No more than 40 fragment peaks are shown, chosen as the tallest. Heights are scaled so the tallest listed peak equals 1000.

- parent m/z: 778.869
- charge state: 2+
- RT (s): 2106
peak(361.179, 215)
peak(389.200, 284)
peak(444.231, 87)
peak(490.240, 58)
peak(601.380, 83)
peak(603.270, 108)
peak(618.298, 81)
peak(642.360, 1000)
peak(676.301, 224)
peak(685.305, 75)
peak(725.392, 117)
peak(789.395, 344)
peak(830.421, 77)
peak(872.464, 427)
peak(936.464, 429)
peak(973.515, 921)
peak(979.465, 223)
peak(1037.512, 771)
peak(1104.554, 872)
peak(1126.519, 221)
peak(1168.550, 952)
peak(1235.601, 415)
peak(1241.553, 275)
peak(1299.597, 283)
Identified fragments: 603.27 -> b6-H2O, 642.36 -> y6, 725.39 -> y7-CH4SO, 789.40 -> y7, 872.46 -> y8-CH4SO, 936.46 -> y8, 973.52 -> y9-CH4SO, 1037.51 -> y9, 1104.55 -> y10-CH4SO, 1168.55 -> y10, 1235.60 -> y11-CH4SO, 1299.60 -> y11
Peptide: GSLMMTFM[+15.9949]PAIGER (prob. 99%)
Calculated mass: 1555.7197 Da
Bond coverage: 6 of 13
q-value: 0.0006

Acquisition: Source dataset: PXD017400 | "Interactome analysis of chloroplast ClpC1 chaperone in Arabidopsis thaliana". Sample species: Arabidopsis thaliana. Experimental condition: material: rosette leaf, StrepTactin affinity eluate. The proteins were cleaved with trypsin. Which instrument? Q Exactive.